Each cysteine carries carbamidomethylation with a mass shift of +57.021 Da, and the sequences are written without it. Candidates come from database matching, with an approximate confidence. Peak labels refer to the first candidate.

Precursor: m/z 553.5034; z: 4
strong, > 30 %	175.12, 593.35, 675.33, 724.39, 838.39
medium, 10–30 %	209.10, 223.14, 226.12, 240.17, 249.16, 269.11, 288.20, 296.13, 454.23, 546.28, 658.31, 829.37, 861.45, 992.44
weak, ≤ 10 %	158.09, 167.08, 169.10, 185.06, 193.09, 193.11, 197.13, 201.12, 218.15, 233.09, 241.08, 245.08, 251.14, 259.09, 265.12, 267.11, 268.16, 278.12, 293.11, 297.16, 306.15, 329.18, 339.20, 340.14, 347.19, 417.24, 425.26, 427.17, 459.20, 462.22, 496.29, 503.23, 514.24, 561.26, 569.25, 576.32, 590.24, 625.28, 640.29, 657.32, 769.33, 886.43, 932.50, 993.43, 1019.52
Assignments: y1 +R (175.12); y2 +L (288.20); y3 +H (425.26); y4 +A (496.29); y5 +P (593.35); y6 +M (724.39); y7 +H (861.45); y9 +SA (1019.52); y11++ +MY (657.32); b2 +AP (169.10); b3 +Q (297.16); b6 +LDD (640.29); b7 +E (769.33); y1-NH3 (158.09); y5-NH3 (576.32); internal SAH-H2O (278.12); internal SAH (296.13); internal PAH (306.15); internal PQL (339.20); internal AHM (340.14); internal SAHM (427.17); internal PQLD (454.23); internal YSAH (459.20); internal PQLDD (569.25)
Peptide: APQLDDEEMYSAHMPAHLR [0.99]
Chemical formula: C94H143N27O31S2
Share of listed intensity explained: 43%
Bonds covered: 13 of 18
Protein: Marginal zone B- and B1-cell-specific protein (MZB1, Q8WU39)
Location: 31-49
Taxon: Homo sapiens
Measured neutral mass: 2209.984 Da

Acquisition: The sample was obtained from Homo sapiens. Experimental condition: material: colon mucosa biopsy; clinical group: rheumatoid arthritis, gastrointestinal healthy; method: label-free LC-MS/MS, Q Exactive Plus, positive DDA. The data were collected using HCD fragmentation.